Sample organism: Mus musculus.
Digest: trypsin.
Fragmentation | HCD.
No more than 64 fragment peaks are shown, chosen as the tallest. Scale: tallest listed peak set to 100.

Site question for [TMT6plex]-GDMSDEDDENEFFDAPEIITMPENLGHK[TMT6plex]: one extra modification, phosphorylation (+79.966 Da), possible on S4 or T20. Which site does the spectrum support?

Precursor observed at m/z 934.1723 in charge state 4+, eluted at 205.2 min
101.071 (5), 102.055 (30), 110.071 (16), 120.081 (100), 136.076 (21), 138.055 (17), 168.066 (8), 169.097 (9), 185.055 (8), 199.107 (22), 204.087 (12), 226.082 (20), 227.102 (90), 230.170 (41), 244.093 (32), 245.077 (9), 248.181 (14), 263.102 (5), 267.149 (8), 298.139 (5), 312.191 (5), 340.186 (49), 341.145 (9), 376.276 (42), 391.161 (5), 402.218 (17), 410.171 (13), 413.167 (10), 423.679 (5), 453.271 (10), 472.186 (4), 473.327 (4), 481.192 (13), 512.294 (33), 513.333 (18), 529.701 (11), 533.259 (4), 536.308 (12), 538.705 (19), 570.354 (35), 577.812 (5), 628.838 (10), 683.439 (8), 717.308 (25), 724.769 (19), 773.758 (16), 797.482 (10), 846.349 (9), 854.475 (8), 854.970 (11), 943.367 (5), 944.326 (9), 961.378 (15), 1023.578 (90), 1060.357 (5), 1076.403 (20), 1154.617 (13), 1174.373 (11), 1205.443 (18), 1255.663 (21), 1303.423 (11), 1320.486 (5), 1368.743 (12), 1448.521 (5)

The fragment evidence, b8 at 1174.373, y9 at 1255.663 and y10 at 1368.743, agrees with S4 but not with T20. The residue carrying it is S4: [TMT6plex]-GDMS[Phospho]DEDDENEFFDAPEIITMPENLGHK[TMT6plex].

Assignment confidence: 99%
Ion assignments:
376.276 → y1
513.333 → y2
570.354 → y3
683.439 → y4
797.482 → y5
1023.578 → y7
512.294 → y7 2+
1154.617 → y8
577.812 → y8 2+
1255.663 → y9
1368.743 → y10
854.475 → y13 2+
402.218 → b2
533.259 → b3
944.326 → b6
1174.373 → b8
1303.423 → b9
717.308 → b5-H3PO4
846.349 → b6-H3PO4
961.378 → b7-H3PO4
1076.403 → b8-H3PO4
1205.443 → b9-H3PO4
1448.521 → b11-H3PO4
169.097 → internal AP
199.107 → internal PE-CO
226.082 → internal EN-H2O
227.102 → internal PE
244.093 → internal EN
245.077 → internal DE
263.102 → internal FD
298.139 → internal APE
340.186 → internal PEI
341.145 → internal PEN
391.161 → internal NEF
410.171 → internal FFD
413.167 → internal DAPE
453.271 → internal PEII
472.186 → internal MPEN
102.055 → immonium E
110.071 → immonium H
120.081 → immonium F
230.170 → tag ion
854.970 → y13 2+ iso1